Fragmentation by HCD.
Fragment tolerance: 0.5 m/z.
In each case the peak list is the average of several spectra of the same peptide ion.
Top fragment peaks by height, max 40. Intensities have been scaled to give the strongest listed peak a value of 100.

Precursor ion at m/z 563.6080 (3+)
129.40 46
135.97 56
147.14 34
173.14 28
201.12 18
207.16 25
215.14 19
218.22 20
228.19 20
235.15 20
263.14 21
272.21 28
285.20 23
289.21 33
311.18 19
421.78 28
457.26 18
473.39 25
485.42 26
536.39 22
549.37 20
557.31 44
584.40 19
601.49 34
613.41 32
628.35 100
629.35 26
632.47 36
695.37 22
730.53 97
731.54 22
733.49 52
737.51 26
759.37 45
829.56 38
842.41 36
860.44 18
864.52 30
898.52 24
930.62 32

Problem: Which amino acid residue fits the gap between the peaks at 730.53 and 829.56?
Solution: It works out to 99.03, which fits valine (V) (residue mass 99.07).

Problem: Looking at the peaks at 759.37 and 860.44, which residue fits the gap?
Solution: The residue matching the gap of 101.07 is threonine (T), residue mass 101.05.

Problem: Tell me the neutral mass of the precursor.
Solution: Using (m/z − 1.00728) × 3, the mass is 1687.802 Da.

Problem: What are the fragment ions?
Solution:
147.14 y1 +K
218.22 y2 +A
289.21 y3 +A
473.39 y5 +AL
601.49 y6 +Q
730.53 y7 +E
829.56 y8 +V
930.62 y9 +T
285.20 b2 +HM(ox)
215.14 b4++ +SG
557.31 b6 +GA
628.35 b7 +A
759.37 b8 +M
860.44 b9 +T
272.21 y3-NH3
584.40 y6-NH3
842.41 b9-H2O
421.78 b9-H2O++
629.35 b7 iso1
731.54 y7 iso1

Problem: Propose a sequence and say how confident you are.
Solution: {"HM(ox)SGGAAMTVEQALAAK": "firm"}